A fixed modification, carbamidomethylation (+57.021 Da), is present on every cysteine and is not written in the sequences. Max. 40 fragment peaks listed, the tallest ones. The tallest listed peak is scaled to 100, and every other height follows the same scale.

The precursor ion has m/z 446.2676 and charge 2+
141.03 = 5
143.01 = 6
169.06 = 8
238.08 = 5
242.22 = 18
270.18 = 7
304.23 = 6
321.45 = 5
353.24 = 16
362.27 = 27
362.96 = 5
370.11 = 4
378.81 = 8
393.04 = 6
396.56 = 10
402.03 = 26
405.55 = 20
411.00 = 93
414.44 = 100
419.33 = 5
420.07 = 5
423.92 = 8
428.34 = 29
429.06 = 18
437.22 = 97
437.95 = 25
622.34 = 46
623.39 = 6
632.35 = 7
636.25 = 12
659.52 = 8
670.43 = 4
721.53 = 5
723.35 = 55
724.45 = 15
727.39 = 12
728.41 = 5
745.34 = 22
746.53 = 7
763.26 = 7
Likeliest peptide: APTAPLPPK
ID confidence: 0.60
Alternative assignments: PATKSFIK (confidence 0.10)
What each peak is, assuming the first: a2 (141.03), b2 (169.06), a3 (242.22), b3 (270.18), y7-H2O(2+) (353.24), y7(2+) (362.27), y8(2+) (411.00), b5-H2O (420.07), parent-H2O(2+) (437.22), y6 (622.34), y6 13C (623.39), y7 (723.35), y7 13C (724.45), b8-H2O (727.39), b8-H2O 13C (728.41), b8 (745.34), b8 13C (746.53)

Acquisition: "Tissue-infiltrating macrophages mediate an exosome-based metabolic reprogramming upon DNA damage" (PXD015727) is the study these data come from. Sample species: Mus musculus. Experimental condition: run type: fraction series; material: bone marrow-derived macrophage conditioned medium; medium: serum-free medium; time: 24 hours culture; extract: SDS-PAGE gel slices, in-gel trypsin digest. The digesting enzyme was trypsin. Instrument = LTQ Orbitrap. The fragment scans are low resolution (about ±0.5 m/z).